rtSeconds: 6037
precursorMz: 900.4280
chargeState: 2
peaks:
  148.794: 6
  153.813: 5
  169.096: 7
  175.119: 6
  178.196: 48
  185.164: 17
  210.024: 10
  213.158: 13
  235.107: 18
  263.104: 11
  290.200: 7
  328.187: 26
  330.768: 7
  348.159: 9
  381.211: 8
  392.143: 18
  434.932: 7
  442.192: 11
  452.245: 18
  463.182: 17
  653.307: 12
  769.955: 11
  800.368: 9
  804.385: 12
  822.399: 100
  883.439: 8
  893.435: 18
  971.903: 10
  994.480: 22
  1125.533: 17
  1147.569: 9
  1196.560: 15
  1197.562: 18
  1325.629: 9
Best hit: LVDFEAMTAPGSEAFSK
Estimated confidence: very strong
PTMs: none; Bond coverage: 10 of 16; From protein: Tetratricopeptide repeat protein 13 (TTC13, Q8NBP0); Protein positions: 797-813; Organism: Homo sapiens; Precursor neutral mass: 1798.841 Da; Order not shown by the fragments: L1-V2, P10-E13, F15-K17
Matched peaks: {"169.096": "internal-AP", "185.164": "a2", "213.158": "b2", "235.107": "internal-FS", "263.104": "internal-DF", "328.187": "b3", "381.211": "y3", "392.143": "internal-DFE", "442.192": "internal-PGSEA", "452.245": "y4", "463.182": "internal-DFEA", "804.385": "y8-H2O", "822.399": "y8", "893.435": "y9", "994.480": "y10", "1125.533": "y11", "1196.560": "y12", "1197.562": "y12 isotope", "1325.629": "y13"}

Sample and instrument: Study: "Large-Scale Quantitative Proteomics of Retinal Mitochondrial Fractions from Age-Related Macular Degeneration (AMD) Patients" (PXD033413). The sample derives from Homo sapiens. Sample details: material: retinal pigment epithelium, organelle-enriched fraction; clinical group: early AMD (Minnesota Grading System stage 2). Proteolysis was carried out with trypsin. Measurements were performed with Orbitrap Fusion Lumos as the instrument.